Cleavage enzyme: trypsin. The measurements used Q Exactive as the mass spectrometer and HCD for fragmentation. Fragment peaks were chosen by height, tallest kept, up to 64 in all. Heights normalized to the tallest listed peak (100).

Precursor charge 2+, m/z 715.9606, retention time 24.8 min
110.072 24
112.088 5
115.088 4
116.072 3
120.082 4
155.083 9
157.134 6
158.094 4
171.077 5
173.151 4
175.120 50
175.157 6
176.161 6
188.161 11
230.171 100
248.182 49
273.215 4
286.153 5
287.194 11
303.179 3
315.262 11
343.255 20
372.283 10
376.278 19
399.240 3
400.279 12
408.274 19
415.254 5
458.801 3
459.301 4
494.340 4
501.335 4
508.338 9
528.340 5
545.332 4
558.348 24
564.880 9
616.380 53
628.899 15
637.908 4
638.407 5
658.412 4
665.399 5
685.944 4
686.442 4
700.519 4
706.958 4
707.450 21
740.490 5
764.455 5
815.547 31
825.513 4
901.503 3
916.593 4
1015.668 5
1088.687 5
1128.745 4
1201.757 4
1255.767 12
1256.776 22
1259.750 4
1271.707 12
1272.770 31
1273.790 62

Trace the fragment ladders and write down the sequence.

For the precursor at m/z 715.9606 in charge state 2+, the neutral mass is 1429.907 Da.

From a start of water plus a proton (19.018), the y ions read from the C-terminal end:
y1 175.120: +156.102 = R
y2 303.179: +128.059 = Q
y 616.380: +313.201 = a gap (residues unknown)
What is left from the last y ion to MH+: 814.53 = a gap (residues unknown)

b series, reading in from the N-terminus, initial value a proton (1.007):
b1 343.255: +342.248 = L/I with the terminal +229.16
b2 700.519: +357.264 = K(+229.16)
b3 815.547: +115.028 = D
b4 916.593: +101.046 = T
b5 1015.668: +99.075 = V
b6 1128.745: +113.077 = L/I
From the final b ion to the whole peptide (MH+ minus water): 284.16 = a mass that would fit Q + R

Peptide match [+229.1629]-IK[+229.1629]DTVLQR; calc. mass 1429.902 Da. These steps cannot tell L from I.

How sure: very strong, 99%
Annotation: y1 (175.120), y2 (303.179), y5 (616.380), y7 (1088.687), b1 (343.255), b2 (700.519), b3 (815.547), b4 (916.593), b4^2 (458.801), b5 (1015.668), b5^2 (508.338), b6 (1128.745), b6^2 (564.880), b7 (1256.776), b7^2 (628.899), y1-17 (158.094), y2-17 (286.153), y3-17 (399.240), a1 (315.262), precursor-18^2 (706.958), precursor-17^2 (707.450), immonium R-17 (112.088), whole tag (230.171), b4^2 isotope (459.301)